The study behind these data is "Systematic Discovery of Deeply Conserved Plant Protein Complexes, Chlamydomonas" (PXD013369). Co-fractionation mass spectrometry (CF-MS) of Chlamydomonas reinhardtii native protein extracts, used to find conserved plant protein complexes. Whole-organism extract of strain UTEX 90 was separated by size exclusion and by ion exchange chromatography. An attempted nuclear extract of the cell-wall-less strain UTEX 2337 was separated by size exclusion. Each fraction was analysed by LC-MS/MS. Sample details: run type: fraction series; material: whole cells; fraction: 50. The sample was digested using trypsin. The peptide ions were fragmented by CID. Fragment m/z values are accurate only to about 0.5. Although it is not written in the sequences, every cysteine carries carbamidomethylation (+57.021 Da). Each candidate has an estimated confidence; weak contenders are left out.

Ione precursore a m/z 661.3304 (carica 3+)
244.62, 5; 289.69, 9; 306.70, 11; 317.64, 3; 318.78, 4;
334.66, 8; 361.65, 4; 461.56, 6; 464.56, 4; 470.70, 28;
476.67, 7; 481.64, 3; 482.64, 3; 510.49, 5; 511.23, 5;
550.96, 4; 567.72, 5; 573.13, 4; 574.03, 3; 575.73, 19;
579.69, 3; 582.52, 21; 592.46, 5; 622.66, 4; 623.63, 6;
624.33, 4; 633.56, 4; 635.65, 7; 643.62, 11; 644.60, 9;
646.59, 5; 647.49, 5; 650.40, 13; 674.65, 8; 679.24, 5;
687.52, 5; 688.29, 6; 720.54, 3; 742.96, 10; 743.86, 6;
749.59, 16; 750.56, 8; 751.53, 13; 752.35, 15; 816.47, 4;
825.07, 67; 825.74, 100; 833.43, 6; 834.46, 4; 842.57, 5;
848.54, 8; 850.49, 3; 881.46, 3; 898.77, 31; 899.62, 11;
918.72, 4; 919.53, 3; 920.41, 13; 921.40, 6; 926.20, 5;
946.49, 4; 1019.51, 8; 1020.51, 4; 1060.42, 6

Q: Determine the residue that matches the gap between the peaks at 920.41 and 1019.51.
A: They sit 99.10 apart, and that matches valine (V) (residue mass 99.07).

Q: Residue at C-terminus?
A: Arginine (R).

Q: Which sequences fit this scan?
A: WFFQQLIVGLDYCHR, probability 0.99

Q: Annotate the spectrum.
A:
y7 920.41
y8 1019.51
y8^2 510.49
y10^2 623.63
y11^2 687.52
y12^2 751.53
y13^2 825.07
y14^2 898.77
b6 850.49
b11^2 674.65
y7 M+1 921.40
y8 M+1 1020.51

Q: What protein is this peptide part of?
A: Sulfur stress regulator (Sac3, Q9ZSM9), residues 121 to 135.

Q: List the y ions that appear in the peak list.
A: y7, y8, y10, y11, y12, y13 and y14.